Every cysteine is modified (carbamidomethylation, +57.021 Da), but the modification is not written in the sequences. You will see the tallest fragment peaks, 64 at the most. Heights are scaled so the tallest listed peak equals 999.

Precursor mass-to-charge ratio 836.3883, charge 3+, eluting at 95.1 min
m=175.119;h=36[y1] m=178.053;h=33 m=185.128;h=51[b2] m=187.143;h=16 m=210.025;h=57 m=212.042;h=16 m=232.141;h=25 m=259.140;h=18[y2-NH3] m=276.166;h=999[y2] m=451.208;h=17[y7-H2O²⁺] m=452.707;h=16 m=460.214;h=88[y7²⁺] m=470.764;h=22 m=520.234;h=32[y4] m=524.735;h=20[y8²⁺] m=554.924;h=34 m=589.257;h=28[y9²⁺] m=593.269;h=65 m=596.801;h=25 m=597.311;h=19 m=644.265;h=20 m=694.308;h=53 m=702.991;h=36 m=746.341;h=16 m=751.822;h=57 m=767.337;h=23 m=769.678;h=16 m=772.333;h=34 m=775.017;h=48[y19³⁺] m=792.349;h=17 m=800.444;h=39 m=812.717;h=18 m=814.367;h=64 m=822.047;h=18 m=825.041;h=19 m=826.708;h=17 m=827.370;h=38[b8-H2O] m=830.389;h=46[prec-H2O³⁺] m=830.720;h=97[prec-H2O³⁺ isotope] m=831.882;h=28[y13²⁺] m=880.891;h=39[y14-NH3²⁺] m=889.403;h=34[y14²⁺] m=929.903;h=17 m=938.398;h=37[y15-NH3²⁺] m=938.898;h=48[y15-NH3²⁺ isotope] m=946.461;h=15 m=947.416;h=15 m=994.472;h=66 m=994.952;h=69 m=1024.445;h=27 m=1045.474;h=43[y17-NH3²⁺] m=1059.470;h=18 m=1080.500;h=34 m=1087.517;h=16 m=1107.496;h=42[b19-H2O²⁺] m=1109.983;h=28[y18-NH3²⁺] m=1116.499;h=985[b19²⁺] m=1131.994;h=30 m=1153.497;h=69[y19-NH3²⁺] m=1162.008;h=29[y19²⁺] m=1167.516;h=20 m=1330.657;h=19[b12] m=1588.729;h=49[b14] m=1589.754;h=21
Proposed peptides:
  ALSETIDDISREEEQRDEDTR (0.90)
Chemical formula: C99H163N31O45
Mass error: +0.5 ppm
Intensity explained: 73%
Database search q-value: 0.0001

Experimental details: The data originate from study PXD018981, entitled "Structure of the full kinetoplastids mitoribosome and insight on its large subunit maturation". The study's record names Leishmania tarentolae and Trypanosoma cruzi cruzi. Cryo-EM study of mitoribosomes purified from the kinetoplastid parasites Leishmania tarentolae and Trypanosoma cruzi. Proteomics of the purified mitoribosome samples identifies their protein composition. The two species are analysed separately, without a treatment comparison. The protease here was trypsin. Spectrometer: Q Exactive.